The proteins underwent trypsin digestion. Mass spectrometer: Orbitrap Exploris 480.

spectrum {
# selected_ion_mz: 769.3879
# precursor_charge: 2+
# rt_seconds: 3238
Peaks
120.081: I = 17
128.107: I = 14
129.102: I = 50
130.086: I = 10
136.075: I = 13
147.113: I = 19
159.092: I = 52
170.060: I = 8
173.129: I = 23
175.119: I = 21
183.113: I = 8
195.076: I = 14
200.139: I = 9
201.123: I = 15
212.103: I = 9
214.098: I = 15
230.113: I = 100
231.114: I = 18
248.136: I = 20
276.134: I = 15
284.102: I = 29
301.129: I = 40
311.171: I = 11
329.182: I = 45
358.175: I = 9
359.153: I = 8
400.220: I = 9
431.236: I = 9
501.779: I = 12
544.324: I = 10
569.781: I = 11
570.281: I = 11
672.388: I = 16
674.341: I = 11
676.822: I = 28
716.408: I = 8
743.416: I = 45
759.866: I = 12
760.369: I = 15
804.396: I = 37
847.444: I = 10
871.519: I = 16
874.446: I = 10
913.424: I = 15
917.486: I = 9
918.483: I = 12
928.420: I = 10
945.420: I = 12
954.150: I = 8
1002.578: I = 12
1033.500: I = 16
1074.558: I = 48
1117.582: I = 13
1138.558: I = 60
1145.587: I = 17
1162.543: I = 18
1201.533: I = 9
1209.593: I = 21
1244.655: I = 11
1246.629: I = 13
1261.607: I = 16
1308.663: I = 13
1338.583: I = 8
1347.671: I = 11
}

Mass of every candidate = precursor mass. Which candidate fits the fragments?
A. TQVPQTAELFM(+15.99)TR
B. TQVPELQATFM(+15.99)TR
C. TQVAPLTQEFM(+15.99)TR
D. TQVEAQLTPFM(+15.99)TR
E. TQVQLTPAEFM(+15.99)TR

Answer: C (TQVAPLTQEFM(+15.99)TR). How many b and y ions match? 6 for A, 6 for B, 9 for C, 6 for D and 6 for E.

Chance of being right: 99%
Marked peaks: 230.113: b2+ | 1138.558: y9+ | 1074.558: y9-CH4SO+ | 329.182: b3+ | 175.119: y1+ | 1209.593: y10+ | 120.081: F immonium | 1308.663: y11+ | 570.281: y9++ isotope | 311.171: b3-H2O+ | 569.781: y9++ | 928.420: y7+ | 212.103: b2-H2O+ | 400.220: b4+